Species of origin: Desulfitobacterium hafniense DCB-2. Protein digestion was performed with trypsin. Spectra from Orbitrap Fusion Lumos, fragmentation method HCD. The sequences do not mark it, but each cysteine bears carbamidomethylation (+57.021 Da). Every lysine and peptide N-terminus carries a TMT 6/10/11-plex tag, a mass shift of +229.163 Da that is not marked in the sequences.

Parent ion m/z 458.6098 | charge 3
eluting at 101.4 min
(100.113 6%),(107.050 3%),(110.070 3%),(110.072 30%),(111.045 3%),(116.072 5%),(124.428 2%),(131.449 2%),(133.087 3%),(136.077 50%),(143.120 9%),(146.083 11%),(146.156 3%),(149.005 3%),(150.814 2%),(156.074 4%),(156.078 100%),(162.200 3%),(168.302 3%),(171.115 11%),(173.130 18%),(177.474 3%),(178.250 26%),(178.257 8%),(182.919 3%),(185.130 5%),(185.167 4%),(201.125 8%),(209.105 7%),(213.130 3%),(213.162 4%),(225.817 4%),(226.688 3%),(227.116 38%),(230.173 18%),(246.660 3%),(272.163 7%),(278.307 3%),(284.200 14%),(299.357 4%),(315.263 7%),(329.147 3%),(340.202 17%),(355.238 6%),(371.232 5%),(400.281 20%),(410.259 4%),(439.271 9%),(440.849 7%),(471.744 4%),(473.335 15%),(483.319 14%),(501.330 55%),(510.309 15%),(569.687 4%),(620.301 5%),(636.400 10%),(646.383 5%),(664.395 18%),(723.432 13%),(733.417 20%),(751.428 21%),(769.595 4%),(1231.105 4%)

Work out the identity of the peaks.
156.078 [y1], 227.116 [y2], 340.202 [y3], 439.271 [y4], 510.309 [y5], 400.281 [b2], 501.330 [b3], 664.395 [b4], 751.428 [b5], 209.105 [y2-H2O], 483.319 [b3-H2O], 646.383 [b4-H2O], 733.417 [b5-H2O], 315.263 [a1], 473.335 [a3], 636.400 [a4], 723.432 [a5], 143.120 [AV-CO internal], 171.115 [AV internal], 173.130 [SL-CO internal], 185.130 [LA internal], 185.167 [VL-CO internal], 201.125 [SL internal], 213.162 [VL internal], 272.163 [SLA internal], 284.200 [LAV internal], 355.238 [AVLA internal], 371.232 [SLAV internal], 110.072 [imm(H)], 136.077 [imm(Y)], 230.173 [tag ion]

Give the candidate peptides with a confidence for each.
IGTYSLAVLAH (prob. 99%)

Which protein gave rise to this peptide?
Methylthioribose-1-phosphate isomerase (mtnA, B8FRM1), residues 247 to 257.

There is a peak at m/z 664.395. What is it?
The m/z 664.395 peak is b4, meaning the first 4 residues (IGTY), charge 1+.

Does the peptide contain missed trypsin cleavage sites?
No, none.